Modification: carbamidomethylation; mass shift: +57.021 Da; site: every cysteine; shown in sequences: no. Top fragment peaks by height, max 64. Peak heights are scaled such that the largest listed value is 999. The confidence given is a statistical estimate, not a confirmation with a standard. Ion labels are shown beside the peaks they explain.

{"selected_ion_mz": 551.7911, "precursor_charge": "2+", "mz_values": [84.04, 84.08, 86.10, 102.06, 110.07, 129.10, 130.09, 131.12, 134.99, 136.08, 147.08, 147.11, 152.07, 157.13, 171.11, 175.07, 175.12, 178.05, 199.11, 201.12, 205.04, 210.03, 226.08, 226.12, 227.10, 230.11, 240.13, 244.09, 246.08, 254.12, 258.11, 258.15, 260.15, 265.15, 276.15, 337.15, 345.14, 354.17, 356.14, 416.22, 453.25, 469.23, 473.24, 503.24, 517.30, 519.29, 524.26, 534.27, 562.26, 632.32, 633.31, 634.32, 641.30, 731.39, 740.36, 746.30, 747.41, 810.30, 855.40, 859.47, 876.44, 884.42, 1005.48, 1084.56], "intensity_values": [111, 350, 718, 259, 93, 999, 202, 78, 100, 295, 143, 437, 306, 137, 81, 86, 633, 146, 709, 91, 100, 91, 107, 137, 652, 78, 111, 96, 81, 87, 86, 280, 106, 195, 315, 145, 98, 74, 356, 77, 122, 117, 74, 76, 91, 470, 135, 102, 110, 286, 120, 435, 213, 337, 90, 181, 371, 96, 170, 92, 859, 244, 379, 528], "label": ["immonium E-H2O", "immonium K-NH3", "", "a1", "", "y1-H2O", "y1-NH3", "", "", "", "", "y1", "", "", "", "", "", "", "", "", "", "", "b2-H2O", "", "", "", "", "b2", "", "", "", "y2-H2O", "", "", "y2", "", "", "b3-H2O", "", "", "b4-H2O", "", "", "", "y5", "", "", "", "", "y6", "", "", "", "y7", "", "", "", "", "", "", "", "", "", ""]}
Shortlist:
1. ENKVDAAVEK	confident
PTMs: none
Precursor error: +0.9 ppm
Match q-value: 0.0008
Precursor neutral mass: 1101.568 Da

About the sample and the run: Organisms in this study: Chlamydomonas reinhardtii and Saccharomyces cerevisiae. Recorded for this sample: material: cell lysate; medium: full medium with 2% glucose; extract: GFP-Trap co-immunoprecipitation, on-bead tryptic digest. The digest was prepared with trypsin. Measurements were performed with Q Exactive HF as the instrument. Note that fragments of known charge are reported as if singly charged.